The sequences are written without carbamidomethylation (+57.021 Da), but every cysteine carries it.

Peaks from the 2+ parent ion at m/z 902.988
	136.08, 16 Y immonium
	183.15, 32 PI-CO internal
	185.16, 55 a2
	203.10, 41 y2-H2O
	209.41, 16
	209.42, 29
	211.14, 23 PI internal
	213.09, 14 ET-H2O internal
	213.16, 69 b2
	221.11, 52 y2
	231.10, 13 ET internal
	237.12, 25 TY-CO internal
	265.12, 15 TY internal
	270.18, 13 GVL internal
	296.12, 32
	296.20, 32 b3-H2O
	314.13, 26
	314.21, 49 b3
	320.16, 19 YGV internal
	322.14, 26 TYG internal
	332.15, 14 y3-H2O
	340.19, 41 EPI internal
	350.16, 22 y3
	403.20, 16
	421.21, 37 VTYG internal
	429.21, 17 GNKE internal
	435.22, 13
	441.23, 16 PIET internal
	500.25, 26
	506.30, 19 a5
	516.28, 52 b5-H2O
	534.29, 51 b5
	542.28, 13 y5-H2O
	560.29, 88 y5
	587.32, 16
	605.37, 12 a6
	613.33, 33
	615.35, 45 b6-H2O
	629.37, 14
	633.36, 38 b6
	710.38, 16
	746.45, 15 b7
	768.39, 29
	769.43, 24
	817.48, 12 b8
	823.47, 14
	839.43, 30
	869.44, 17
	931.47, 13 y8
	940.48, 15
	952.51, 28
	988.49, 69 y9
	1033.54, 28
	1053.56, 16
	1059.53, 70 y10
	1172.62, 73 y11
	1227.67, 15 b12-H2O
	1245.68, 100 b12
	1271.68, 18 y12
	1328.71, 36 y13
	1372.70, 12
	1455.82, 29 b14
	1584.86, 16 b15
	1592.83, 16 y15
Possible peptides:
1) LVTYGVLAGNKEPIETT 99%
Elemental formula: C81H133N19O27
Cleavages seen: 11 of 16
From protein: Allophycocyanin subunit alpha-B (apcD, P72870)
Protein positions: 91-107
Organism: Synechocystis sp.
Order not shown by the fragments: L1-V2, N10-E12, P13-I14

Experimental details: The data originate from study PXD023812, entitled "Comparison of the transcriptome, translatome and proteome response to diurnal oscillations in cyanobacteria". Species sampled: Synechocystis sp. PCC 6803 substr. GT-I. The sample: strain: PCC 6803 substrain GT-I; material: cells; medium: BG-11; setting: turbidostat photobioreactor, artificial day-night light regime, 7% CO2. Enzymatic digestion was performed using trypsin. Instrument = Q Exactive HF; fragmentation = HCD.